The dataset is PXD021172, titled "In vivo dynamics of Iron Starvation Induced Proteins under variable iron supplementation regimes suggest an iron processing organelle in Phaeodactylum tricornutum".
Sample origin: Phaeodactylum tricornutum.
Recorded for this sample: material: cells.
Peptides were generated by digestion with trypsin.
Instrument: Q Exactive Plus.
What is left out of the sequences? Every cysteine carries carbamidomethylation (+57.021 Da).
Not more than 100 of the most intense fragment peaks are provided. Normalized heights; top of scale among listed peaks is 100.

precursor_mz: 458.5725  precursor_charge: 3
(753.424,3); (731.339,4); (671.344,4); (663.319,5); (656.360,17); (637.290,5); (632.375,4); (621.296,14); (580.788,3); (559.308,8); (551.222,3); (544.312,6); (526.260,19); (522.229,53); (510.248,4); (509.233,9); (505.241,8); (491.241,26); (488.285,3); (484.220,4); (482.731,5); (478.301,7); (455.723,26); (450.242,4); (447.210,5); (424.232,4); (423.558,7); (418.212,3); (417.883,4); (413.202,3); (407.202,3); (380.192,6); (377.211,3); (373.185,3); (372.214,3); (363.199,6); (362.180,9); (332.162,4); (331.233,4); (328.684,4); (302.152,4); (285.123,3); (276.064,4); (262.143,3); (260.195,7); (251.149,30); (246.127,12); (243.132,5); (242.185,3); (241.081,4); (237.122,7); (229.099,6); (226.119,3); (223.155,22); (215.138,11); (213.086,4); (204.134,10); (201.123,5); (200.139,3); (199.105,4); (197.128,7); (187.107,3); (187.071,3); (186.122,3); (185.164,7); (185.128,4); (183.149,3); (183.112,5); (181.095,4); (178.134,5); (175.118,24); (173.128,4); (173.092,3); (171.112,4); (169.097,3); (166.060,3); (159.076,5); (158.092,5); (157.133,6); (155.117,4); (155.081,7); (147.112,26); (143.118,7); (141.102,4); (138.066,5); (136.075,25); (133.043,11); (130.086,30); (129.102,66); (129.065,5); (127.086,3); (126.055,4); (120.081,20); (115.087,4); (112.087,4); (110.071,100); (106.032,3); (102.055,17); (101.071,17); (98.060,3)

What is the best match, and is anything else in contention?
RSYDVPPPTVDK
Confidence: 99%

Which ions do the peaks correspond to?
ion	m/z
Imm-R-17	112.087
y1-18	129.102
y1-17	130.086
Imm-Y	136.075
y1	147.112
y6^2+	328.684
y7^2+	377.211
b3	407.202
int PTVD	413.202
b4	522.229
y5	559.308
b5	621.296
y6	656.360

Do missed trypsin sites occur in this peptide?
The peptide has 1, after R1.

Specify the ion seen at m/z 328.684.
Ion y6^2+ is the peak at m/z 328.684: the last 6 residues (PPTVDK), charge 2+.